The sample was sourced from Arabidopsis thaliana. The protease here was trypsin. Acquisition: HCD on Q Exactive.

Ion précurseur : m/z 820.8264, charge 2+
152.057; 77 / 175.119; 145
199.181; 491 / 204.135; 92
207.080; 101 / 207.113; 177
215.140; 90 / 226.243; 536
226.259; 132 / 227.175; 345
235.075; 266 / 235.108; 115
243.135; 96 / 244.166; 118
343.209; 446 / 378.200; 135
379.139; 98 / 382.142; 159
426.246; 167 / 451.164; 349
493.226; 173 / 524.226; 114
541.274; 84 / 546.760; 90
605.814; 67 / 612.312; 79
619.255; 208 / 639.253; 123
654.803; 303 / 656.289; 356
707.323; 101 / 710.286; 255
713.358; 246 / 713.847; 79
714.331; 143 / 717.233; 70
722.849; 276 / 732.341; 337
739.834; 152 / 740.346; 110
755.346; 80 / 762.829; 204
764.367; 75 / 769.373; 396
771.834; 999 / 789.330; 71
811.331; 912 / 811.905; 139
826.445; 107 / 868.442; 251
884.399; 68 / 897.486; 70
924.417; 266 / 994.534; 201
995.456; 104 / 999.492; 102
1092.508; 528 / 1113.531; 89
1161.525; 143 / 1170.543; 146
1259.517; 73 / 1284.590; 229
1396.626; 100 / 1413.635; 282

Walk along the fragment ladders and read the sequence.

Precursor (2+) at m/z 820.8264: neutral mass 1639.638 Da.

y series, C-terminal residue first, counted from water plus a proton (19.018):
y1 175.119: +156.101 = R
y3 343.209: +168.090 = a mass that would fit A + P
y4 524.226: +181.017 = T(+79.97)
y5 639.253: +115.027 = D
y6 710.286: +71.033 = A
y7 811.331: +101.045 = T
y8 924.417: +113.086 = L/I
y9 995.456: +71.039 = A
y10 1092.508: +97.052 = P
y11 1259.517: +167.009 = S(+79.97)
From: last y ion; to: whole peptide (MH+); difference: 381.13 = an unread stretch

The b ladder begins at 1.007 (a proton) and is read from the N-terminus:
b2 235.075: +234.068 = a mass that would fit M(+15.99) + S
b3 382.142: +147.067 = F
b? 717.233: +335.091 = an unread stretch

So far the sequence reads [gap 234.068]FS[+79.9663]PALTADT[+79.9663][gap 168.090]R, with masses in place of the unread parts. L is written for L/I.

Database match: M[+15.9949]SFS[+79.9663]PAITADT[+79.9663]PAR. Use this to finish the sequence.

The gap of 234.068 is M[+15.9949]S, calculated 234.067.
The gap of 168.090 is PA, calculated 168.090.
Whole peptide: calculated 1639.635 Da, measured 1639.638.

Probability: 99%
Assigned peaks: 175.12 is y1 +R | 343.21 is y3 +PA | 524.23 is y4 +T[+79.9663] | 639.25 is y5 +D | 710.29 is y6 +A | 811.33 is y7 +T | 924.42 is y8 +I | 995.46 is y9 +A | 1092.51 is y10 +P | 546.76 is y10^2 | 1259.52 is y11 +S[+79.9663] | 235.08 is b2 +M[+15.9949]S | 382.14 is b3 +F | 717.23 is b6 +S[+79.9663]PA | 426.25 is y4-H3PO4 | 541.27 is y5-H3PO4 | 612.31 is y6-H3PO4 | 713.36 is y7-H3PO4 | 826.45 is y8-H3PO4 | 897.49 is y9-H3PO4 | 994.53 is y10-H3PO4 | 1161.53 is y11-H3PO4 | 654.80 is y12-H3PO4^2 | 451.16 is b4-H3PO4 | 619.26 is b6-H3PO4 | 732.34 is b7-H3PO4 | 207.08 is a2 | 771.83 is p-H3PO4^2 | 207.11 is internal-SF-CO | 215.14 is internal-IT | 235.11 is internal-SF